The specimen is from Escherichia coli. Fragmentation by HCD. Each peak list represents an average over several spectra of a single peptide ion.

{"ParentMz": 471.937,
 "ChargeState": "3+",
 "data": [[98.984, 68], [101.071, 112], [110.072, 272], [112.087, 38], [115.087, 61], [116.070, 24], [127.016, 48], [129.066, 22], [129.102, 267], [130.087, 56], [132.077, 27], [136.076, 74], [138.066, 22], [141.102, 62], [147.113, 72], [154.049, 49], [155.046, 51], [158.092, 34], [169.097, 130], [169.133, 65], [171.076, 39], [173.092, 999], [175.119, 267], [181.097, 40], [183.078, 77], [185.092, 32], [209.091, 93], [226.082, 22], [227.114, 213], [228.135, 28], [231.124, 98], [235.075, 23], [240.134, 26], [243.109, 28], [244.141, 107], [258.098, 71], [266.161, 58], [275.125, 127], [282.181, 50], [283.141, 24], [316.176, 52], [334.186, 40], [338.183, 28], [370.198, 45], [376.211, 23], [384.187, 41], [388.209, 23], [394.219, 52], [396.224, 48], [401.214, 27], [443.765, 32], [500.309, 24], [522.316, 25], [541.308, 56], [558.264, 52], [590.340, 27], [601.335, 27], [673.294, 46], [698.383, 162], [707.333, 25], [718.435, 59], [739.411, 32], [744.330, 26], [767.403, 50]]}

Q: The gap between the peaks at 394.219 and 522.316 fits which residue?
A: The separation is 128.097, consistent with lysine (K) at residue mass 128.095.

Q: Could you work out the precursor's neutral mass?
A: It is 1412.789 Da, since (m/z − 1.00728) × 3 gives that value.

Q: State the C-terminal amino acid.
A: Glycine (G).

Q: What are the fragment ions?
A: y2 +PG 173.092, b2 +KH 266.161, b3 +Q 394.219, b4 +K 522.316, b6 +PV 718.435, b8^2 +PA 443.765, b9^2 +L 500.309, y3-18 283.141, b3-18 376.211, PAL internal 282.181, PALN internal 396.224, immonium Q 101.071, immonium H 110.072

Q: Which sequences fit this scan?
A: KHQKPVPALNQPG
Estimated confidence: 0.99
Other possibilities: none

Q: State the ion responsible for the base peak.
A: m/z: 173.092 | Ion: y2 | Description: the last 2 residues (PG), charge 1+

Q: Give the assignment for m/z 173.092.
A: You are looking at y2 at m/z 173.092, which corresponds to the last 2 residues (PG), charge 1+.